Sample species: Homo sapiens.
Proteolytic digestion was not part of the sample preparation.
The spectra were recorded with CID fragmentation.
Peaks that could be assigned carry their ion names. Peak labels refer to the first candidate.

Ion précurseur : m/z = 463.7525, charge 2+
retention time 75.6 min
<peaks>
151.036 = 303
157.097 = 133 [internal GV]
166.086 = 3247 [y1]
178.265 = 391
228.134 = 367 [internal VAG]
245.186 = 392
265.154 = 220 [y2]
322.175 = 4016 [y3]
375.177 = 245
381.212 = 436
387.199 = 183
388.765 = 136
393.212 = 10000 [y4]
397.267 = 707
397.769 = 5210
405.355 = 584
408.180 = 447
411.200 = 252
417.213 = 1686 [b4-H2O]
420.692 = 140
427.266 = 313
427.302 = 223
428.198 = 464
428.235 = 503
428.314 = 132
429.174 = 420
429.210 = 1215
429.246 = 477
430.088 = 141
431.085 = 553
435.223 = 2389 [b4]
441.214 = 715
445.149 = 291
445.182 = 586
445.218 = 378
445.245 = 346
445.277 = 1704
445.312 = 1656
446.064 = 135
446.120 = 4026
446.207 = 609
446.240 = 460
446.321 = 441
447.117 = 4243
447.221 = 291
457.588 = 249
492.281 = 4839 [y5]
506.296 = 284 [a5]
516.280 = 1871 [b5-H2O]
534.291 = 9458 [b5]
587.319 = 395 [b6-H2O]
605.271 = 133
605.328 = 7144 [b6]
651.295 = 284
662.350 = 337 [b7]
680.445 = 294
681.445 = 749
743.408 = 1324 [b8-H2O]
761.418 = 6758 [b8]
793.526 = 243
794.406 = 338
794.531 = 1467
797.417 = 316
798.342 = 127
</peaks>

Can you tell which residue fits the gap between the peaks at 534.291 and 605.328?
Observed difference: 71.037. Matching residue: alanine (A). Residue mass: 71.037.

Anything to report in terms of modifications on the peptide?
No modification to report.

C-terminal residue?
Phenylalanine, symbol F.

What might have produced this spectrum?
AYSIVAGVF
Estimated confidence: firm
Not ruled out: none found